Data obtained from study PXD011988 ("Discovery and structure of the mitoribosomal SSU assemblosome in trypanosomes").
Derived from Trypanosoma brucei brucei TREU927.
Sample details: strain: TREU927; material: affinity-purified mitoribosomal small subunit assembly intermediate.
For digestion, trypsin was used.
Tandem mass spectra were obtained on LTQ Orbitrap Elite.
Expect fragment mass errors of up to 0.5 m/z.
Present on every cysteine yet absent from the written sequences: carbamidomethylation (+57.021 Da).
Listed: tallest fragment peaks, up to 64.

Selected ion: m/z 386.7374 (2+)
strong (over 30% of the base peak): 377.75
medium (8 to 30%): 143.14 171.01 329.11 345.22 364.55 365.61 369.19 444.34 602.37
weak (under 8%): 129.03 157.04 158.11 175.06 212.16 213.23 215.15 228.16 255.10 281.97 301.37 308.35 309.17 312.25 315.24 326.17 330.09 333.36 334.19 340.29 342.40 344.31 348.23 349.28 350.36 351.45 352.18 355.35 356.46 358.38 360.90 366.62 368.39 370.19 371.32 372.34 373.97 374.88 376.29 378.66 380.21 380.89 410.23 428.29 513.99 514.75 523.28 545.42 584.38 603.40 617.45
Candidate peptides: {"GLGTVGLR": "99%"}
Molecular formula: C33H61N11O10
Share of listed intensity explained: 56%
Backbone bonds with an ion: 4 of 7
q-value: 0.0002
Protein match: Pentacotripeptide-repeat region of PRORP domain-containing protein (Tb03.26J7.930, Q580I7)
Residues: 394-401
Order not fixed by the main ion series: G1-L2, G3-T4, G6-L7
Fragment ions:
* 143.14 = a2
* 171.01 = b2
* 175.06 = y1
* 329.11 = b4
* 345.22 = y3
* 377.75 = prec-H2O++
* 410.23 = b5-H2O
* 428.29 = b5
* 444.34 = y4
* 602.37 = y6
* 603.40 = y6 isotope